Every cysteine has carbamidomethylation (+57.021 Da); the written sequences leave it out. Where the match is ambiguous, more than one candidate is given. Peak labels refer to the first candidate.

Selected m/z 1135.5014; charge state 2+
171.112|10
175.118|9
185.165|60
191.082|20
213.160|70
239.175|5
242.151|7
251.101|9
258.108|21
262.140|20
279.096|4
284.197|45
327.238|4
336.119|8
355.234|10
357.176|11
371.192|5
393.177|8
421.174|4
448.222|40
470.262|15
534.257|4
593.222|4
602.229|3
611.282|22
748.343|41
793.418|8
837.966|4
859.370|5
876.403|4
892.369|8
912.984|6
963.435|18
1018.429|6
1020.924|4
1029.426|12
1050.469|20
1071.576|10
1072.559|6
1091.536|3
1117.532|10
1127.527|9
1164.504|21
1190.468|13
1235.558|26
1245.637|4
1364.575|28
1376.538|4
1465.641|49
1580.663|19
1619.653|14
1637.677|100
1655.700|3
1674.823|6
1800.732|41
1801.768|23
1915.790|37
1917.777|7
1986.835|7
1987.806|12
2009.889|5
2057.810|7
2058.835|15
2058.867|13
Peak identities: y2 262.140, y3 448.222, y4 611.282, y5 748.343, y6 876.403, y7 963.435, y8 1050.469, y9 1164.504, y10 1235.558, y11 1364.575, y12 1465.641, y13 1580.663, y14 1637.677, y15 1800.732, y16 1915.790, y17 1986.835, y18^2 1029.426, b2 213.160, b3 284.197, b4 355.234, b5 470.262, y6-17 859.370, y14-18 1619.653, y15-17^2 892.369, y18-17^2 1020.924, a2 185.165, a4 327.238, internal VA 171.112, internal VAA 242.151, internal DY-28 251.101, internal AAD 258.108, internal DY 279.096, internal DYG 336.119, internal VAAD 357.176, internal AADY 421.174
Hits:
1. LVAADYGDTEANSSQHYWDK	very strong
Mods: none
Elemental formula: C99H140N26O36
Share of listed intensity explained: 78%
Bonds covered: 17 of 19
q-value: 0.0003
Protein match: Multiple sugar-binding protein (msmE1, A0ABY3Z0C5)
Location: 39-58
Order not shown by the fragments: L1-V2, D19-K20

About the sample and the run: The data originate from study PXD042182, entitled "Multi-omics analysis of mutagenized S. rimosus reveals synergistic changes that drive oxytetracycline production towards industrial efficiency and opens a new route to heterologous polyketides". The sample originates from Streptomyces rimosus subsp. rimosus. Conditions of this sample: material: cells. Proteolysis: trypsin. Instrument: Q Exactive HF. Peaks come from MaxQuant's processed lists, in which most multiply charged fragments are given as 1+.